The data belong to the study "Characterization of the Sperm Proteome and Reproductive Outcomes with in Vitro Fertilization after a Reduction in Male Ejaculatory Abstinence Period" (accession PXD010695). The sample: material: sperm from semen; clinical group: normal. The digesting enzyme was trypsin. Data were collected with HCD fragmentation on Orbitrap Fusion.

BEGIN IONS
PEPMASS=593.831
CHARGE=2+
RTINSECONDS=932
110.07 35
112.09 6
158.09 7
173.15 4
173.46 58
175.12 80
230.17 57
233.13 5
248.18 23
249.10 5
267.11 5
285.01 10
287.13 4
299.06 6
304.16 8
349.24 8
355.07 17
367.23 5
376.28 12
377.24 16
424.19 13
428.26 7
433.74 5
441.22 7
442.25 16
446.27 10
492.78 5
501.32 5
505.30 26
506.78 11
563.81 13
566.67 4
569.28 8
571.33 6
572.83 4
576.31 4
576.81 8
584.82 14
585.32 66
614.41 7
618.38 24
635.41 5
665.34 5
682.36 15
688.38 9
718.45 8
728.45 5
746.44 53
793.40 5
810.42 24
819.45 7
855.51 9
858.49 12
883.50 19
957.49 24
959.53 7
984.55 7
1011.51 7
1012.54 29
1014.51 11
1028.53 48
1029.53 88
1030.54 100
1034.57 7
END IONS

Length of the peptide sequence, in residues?
7 residues in total.

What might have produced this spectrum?
[+229.1629]-FQLQHER, probability 99%

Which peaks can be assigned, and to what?
175.12 (y1); 304.16 (y2); 441.22 (y3); 569.28 (y4); 682.36 (y5); 810.42 (y6); 377.24 (b1); 505.30 (b2); 618.38 (b3); 746.44 (b4); 883.50 (b5); 442.25 (b5(2+)); 1012.54 (b6); 506.78 (b6(2+)); 158.09 (y1-17); 287.13 (y2-17); 424.19 (y3-17); 665.34 (y5-17); 793.40 (y6-17); 433.74 (b5-17(2+)); 349.24 (a1); 718.45 (a4); 855.51 (a5); 984.55 (a6); 584.82 (precursor-18(2+)); 585.32 (precursor-17(2+)); 249.10 (internal HE-18); 267.11 (internal HE); 110.07 (imm H); 112.09 (imm R-17); 230.17 (intact tag)

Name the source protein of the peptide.
Mitochondrial thiamine pyrophosphate carrier (SLC25A19, Q9HC21), residues 43 to 49.